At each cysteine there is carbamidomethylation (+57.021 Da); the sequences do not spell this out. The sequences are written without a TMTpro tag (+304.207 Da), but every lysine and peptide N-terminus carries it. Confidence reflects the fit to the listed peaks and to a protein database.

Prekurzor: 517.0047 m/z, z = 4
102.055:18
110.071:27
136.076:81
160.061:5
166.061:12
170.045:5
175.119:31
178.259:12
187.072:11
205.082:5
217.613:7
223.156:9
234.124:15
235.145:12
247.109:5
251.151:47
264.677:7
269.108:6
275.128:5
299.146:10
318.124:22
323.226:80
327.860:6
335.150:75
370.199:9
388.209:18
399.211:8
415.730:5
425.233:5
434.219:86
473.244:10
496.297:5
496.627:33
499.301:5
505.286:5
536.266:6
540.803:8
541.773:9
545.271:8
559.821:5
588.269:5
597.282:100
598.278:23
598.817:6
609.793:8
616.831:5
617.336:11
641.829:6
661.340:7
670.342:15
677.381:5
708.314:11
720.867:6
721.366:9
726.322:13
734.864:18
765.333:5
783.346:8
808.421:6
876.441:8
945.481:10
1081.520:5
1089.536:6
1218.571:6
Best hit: LHHMSVADSGEYVCR
Confidence: almost certain, 99%
Modifications: only the fixed ones; Precursor mass error: +2.7 ppm; Share of listed intensity explained: 56%; Bonds covered: 9 of 14; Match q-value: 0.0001; Protein match: Basement membrane-specific heparan sulfate proteoglycan core protein (Hspg2, Q05793); Organism: Mus musculus; Residues whose order the peaks leave open: L1-V6
Interpreted peaks: imm(E) (102.055); imm(H) (110.071); imm(Y) (136.076); y1 (175.119); int. AD (187.072); y3 2+ (217.613); int. HM (269.108); int. HH (275.128); y4 2+ (299.146); y2-NH3 (318.124); y2 (335.150); b8 3+ (399.211); y3 (434.219); b6 2+ (505.286); b7 2+ (540.803); y4 (597.282); b9 2+ (641.829); b10-H2O 2+ (661.340); b10 2+ (670.342); y5-H2O (708.314); y5 (726.322); b11 2+ (734.864); y6-H2O (765.333); y6 (783.346)

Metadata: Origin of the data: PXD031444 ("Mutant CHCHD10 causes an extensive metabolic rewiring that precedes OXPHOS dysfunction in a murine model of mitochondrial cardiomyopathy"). Species: Mus musculus. Recorded for this sample: material: heart. Protein cleavage by trypsin. MS2 spectra: HCD, acquired on Orbitrap Fusion Lumos.